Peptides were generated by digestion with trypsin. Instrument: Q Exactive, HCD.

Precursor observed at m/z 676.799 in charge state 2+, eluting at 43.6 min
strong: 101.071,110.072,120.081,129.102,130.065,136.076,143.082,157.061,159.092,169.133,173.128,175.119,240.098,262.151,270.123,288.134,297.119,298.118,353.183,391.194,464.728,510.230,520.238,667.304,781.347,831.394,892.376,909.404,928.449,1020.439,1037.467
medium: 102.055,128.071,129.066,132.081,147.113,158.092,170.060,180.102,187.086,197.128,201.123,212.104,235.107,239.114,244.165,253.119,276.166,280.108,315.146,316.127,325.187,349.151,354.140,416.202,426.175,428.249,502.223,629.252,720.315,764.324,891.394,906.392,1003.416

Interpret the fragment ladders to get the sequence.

Neutral mass 1351.583 Da (precursor m/z 676.799, 2+).

Stepping through the y ions from the C-terminus, beginning from water plus a proton (19.018):
y1 175.119: +156.101 = R
y2 262.151: +87.032 = S
y3 391.194: +129.043 = E
y4 520.238: +129.044 = E
y5 667.304: +147.066 = F
y6 781.347: +114.043 = N
y7 909.404: +128.057 = Q
y8 1037.467: +128.063 = Q
Last y -> MH+ (whole peptide): 315.12 = a gap consistent with E + W

These singly charged ions give only part of the sequence: {315.12}QQNFEESR.

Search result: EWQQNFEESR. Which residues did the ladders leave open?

- EW: calculated 315.122, observed 315.12
Its calculated mass is 1351.579 Da, and the precursor gives 1351.583.

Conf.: confident
What each peak is: y1 (175.12); y2 (262.15); y3 (391.19); y4 (520.24); y5 (667.30); y6 (781.35); y7 (909.40); y8 (1037.47); b2 (316.13); y1-NH3 (158.09); y4-H2O (502.22); y6-NH3 (764.32); y7-H2O (891.39); y7-NH3 (892.38); y8-NH3 (1020.44); y8-H2O++ (510.23); b2-H2O (298.12); b3-H2O (426.18); a1 (102.06); a2 (288.13); int. WQ (315.15); immonium Q (101.07); immonium F (120.08); immonium W (159.09)